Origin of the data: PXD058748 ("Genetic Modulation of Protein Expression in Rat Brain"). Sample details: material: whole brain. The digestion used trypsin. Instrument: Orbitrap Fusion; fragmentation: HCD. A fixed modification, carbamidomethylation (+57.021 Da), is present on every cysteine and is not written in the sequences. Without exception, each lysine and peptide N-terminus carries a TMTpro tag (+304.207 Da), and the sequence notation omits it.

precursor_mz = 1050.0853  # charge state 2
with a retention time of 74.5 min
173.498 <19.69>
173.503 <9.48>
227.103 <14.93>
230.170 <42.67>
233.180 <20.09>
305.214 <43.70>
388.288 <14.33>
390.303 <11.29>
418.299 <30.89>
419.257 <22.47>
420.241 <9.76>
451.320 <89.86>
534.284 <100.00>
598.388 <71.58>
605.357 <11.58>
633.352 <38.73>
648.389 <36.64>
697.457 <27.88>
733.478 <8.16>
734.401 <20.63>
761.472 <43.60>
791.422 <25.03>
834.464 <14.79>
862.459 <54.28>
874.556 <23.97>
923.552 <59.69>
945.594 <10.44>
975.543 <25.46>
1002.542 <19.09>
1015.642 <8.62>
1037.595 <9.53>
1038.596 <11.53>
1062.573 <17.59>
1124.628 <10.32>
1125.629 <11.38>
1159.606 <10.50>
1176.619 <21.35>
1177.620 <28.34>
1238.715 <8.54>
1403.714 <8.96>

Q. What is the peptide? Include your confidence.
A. NDVTGALSNPEVFK - 99%

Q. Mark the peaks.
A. {"y1": 451.320, "y2": 598.388, "y3": 697.457, "y5": 923.552, "y6": 1037.595, "y7": 1124.628, "b1": 419.257, "b2": 534.284, "b3": 633.352, "b4": 734.401, "b5": 791.422, "b6": 862.459, "b7": 975.543, "b8": 1062.573, "b9": 1176.619, "a3": 605.357, "a6": 834.464, "internal-PE": 227.103, "cleaved tag": 305.214, "y6 13C": 1038.596, "y7 13C": 1125.629, "b9 13C": 1177.620}

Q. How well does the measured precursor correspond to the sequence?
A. Calc. m/z 1050.0851, error +0.2 ppm.

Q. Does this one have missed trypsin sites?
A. No site was missed.

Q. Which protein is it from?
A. Ribosyldihydronicotinamide dehydrogenase [quinone] (Nqo2, Q6AY80), residues 54 to 67.